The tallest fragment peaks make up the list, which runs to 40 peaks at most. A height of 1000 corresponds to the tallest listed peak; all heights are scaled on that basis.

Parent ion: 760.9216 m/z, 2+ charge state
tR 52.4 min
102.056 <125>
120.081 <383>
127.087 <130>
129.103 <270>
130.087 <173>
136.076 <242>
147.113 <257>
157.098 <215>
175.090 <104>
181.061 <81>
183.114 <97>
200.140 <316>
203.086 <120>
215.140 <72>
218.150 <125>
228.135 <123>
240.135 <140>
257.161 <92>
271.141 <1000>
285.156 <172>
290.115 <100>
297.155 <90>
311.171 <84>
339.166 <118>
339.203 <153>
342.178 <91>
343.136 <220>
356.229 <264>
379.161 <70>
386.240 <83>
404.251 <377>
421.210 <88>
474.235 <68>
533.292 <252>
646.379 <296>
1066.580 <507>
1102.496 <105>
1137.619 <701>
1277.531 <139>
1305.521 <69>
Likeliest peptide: VGNIAGSYILEGTVK, 0.99
Formula: C68H113N17O22
Explained intensity: 65%
Source protein: Translation initiation factor IF-2 (infB, A0AA87TFZ0)
Position in protein: 803-817
Measured neutral mass: 1519.829 Da
Annotated peaks:
mz,ion
102.056,imm(E)
129.103,a2
130.087,y1-NH3
136.076,imm(Y)
147.113,y1
157.098,b2
200.140,internal-NI-CO
228.135,internal-NI
271.141,b3
285.156,internal-GNI
379.161,internal-AGSY
386.240,y4-H2O
404.251,y4
421.210,internal-GSYI
533.292,y5
646.379,y6
1066.580,y10
1137.619,y11

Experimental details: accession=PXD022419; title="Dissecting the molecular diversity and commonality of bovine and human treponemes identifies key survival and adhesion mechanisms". Sample details: material: cell pellet. The proteins had been digested by trypsin. MS instrument: Q Exactive.